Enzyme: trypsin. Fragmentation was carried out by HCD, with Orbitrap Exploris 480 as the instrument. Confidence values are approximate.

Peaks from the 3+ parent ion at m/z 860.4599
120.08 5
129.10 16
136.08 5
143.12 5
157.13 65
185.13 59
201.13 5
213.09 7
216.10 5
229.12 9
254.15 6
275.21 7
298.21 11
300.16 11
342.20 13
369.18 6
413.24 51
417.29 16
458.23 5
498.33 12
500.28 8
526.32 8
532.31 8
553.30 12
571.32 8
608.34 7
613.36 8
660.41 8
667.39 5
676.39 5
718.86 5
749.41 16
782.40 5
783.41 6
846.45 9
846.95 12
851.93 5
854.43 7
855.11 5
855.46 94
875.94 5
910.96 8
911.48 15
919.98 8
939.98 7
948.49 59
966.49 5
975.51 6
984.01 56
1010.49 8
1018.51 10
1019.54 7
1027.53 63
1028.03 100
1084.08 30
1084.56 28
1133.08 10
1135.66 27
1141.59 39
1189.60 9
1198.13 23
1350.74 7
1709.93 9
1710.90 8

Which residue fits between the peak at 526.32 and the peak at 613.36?
The spacing of 87.04 matches serine (S), whose residue mass is 87.03.

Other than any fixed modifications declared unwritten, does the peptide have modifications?
None.

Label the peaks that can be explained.
275.21 y(2) +KK; 417.29 y(4) +AA; 532.31 y(5) +D; 660.41 y(6) +K; 1135.66 y(10); 1350.74 y(12) +NT; 749.41 y(13)(2+) +F; 1709.93 y(15) +PD; 855.46 y(15)(2+); 919.98 y(16)(2+) +E; 948.49 y(17)(2+) +G; 984.01 y(18)(2+) +A; 1027.53 y(19)(2+) +S; 1084.08 y(20)(2+) +L; 1141.59 y(21)(2+) +D; 1198.13 y(22)(2+) +L; 185.13 b(2) +AI; 298.21 b(3) +L; 413.24 b(4) +D; 526.32 b(5) +L; 613.36 b(6) +S; 129.10 y(1)-18; 846.45 y(15)-18(2+); 846.95 y(15)-17(2+); 910.96 y(16)-18(2+); 911.48 y(16)-17(2+); 939.98 y(17)-17(2+); 975.51 y(18)-17(2+); 1018.51 y(19)-18(2+); 1133.08 y(21)-17(2+); 1189.60 y(22)-17(2+); 157.13 a(2); 498.33 a(5); 201.13 internal LS; 213.09 internal PD; 216.10 internal NT; 229.12 internal LD; 342.20 internal ILD; 120.08 immonium F; 1028.03 y(19)(2+) iso1

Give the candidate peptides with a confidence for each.
AILDLSAGEPDFNTPQHIKDAAKK - confident, 99%

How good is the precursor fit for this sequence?
The theoretical m/z is 860.4536, which gives an error of +7.3 ppm.